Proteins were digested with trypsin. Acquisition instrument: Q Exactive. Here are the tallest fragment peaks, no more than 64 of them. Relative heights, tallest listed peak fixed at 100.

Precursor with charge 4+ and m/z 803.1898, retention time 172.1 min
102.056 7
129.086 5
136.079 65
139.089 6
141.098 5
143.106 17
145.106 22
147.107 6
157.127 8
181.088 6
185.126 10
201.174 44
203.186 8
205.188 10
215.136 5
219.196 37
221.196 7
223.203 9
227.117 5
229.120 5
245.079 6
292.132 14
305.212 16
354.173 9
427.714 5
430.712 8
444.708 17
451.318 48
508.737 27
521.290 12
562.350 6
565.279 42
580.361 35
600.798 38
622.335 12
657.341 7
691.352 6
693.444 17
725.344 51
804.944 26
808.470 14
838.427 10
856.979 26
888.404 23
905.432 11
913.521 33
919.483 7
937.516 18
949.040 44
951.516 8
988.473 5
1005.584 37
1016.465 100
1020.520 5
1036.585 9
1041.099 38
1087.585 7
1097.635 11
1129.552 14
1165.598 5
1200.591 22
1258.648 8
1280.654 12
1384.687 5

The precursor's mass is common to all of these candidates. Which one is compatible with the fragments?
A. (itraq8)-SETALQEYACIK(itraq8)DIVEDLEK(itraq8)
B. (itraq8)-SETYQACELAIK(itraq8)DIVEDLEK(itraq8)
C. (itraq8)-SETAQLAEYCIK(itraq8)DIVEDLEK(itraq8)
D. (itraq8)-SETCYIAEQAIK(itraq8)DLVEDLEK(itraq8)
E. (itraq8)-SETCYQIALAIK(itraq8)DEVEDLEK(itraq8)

Final answer: E, (itraq8)-SETCYQIALAIK(itraq8)DEVEDLEK(itraq8).

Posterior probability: 0.99
Explained peaks: b6 1016.465; b4 725.344; y1 451.318; y11 2+ 949.040; y13 2+ 1041.099; y12 2+ 1005.584; y2 580.361; y10 2+ 913.521; y9 2+ 856.979; b5 888.404; b8 1200.591; y5 937.516; y3 693.444; cleaved tag 305.212; internal YQ 292.132; b7 1129.552; y4 808.470; b2 521.290; b3 622.335; y8 1280.654; y14 2+ 1097.635; internal IA 185.126; y6 1036.585; b14 2+ 1087.585; imm E 102.056; y2-H2O 562.350; internal EV 229.120; a6 988.473